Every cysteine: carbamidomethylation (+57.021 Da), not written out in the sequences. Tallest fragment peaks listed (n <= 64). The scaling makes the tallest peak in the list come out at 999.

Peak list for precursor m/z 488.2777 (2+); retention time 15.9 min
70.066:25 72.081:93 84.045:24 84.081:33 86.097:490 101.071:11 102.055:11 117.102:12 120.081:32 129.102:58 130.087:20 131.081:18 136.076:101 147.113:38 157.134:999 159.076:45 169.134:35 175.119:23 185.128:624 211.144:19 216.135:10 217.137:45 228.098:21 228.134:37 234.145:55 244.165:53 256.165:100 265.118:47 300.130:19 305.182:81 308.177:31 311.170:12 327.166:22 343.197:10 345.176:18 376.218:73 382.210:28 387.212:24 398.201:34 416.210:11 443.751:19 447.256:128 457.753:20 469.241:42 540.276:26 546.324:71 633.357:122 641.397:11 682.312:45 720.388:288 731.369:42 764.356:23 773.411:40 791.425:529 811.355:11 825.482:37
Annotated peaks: 72.081 = imm. V | 84.081 = imm. K-NH3 | 86.097 = imm. L/I | 129.102 = y1-H2O+ | 130.087 = y1-NH3+ | 131.081 = internal-AS-CO | 147.113 = y1+ | 157.134 = a2+ | 159.076 = internal-AS | 185.128 = b2+ | 216.135 = y2-H2O+ | 234.145 = y2+ | 256.165 = b3+ | 305.182 = y3+ | 308.177 = y7-H2O++ | 343.197 = b4+ | 345.176 = internal-ASSV | 376.218 = y4+ | 387.212 = y9-H2O++ | 443.751 = y10-H2O++ | 447.256 = y5+ | 546.324 = y6+ | 633.357 = y7+ | 720.388 = y8+ | 773.411 = y9-H2O+ | 791.425 = y9+
What it could be:
1. ALASSVAAASK, secure
Molecular formula: C41H74N12O15; Precursor error: +1.2 ppm; Share of listed intensity explained: 82%; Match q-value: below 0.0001; Protein: 3'(2'),5'-bisphosphate nucleotidase 1 (NEZAVI_LOCUS4848, A0A9P0EHS1); Residues: 11-21; Species: Nezara viridula; Precursor neutral mass: 974.541 Da

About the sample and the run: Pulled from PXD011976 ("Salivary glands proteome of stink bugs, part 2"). The origin of the sample is Nezara viridula. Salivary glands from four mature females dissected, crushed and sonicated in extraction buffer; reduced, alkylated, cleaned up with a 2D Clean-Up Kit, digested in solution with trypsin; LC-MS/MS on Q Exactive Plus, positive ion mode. Protein cleavage by trypsin. Measured on Q Exactive Plus.